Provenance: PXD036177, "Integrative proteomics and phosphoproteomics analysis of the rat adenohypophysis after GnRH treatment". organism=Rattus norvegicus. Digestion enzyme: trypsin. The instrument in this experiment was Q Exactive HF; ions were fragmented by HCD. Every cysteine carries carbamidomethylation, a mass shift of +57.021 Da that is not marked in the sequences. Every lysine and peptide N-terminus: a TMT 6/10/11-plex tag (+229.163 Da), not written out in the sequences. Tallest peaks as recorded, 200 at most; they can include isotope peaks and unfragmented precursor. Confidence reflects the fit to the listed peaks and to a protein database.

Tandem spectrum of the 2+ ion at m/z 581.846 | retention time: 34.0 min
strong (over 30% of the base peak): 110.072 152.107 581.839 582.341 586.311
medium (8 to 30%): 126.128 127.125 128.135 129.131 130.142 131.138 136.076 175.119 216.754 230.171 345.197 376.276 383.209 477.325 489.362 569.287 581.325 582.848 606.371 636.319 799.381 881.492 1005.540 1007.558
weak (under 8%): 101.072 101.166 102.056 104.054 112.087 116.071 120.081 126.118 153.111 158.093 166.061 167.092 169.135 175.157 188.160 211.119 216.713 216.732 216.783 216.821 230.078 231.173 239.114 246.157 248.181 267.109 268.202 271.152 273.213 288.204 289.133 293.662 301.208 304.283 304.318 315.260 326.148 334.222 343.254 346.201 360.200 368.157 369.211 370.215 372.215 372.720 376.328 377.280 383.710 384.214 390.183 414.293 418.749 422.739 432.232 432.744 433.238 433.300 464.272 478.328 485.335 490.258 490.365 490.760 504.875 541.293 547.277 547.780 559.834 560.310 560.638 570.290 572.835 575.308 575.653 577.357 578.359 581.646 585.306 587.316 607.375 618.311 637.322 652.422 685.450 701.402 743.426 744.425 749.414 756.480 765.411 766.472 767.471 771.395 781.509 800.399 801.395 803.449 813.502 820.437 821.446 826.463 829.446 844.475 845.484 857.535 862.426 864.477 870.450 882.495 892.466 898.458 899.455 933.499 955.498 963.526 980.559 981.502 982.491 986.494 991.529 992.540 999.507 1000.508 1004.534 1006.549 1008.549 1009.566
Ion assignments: y1 (175.12), y7 (749.41), y8 (820.44), b1 (343.25), b2 (414.29), b3 (485.34), b5 (685.45), b6 (756.48), b7 (857.54), y1-NH3 (158.09), y2-NH3 (289.13), y3-NH3 (390.18), a1 (315.26), parent-H2O 2+ (572.84), Imm-M (104.05), Imm-R-NH3 (112.09), cleaved tag (230.17), reporter ion (126.12), reporter ion (126.13), reporter ion (127.13), reporter ion (128.14), reporter ion (129.13), reporter ion (130.14), reporter ion (131.14), cleaved tag 13C (231.17), y8 13C (821.45)
Leading candidate: LAATVATMR
How sure: high
Mods: only the fixed ones
Theoretical neutral mass: 1161.6743 Da
Matched intensity: 23%
Backbone bonds with an ion: 7 of 8
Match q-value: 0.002
From protein: Conserved oligomeric Golgi complex subunit 7 (Cog7, Q3T1G7)
Position in protein: 758-766
Stretches of unproven order: T4-V5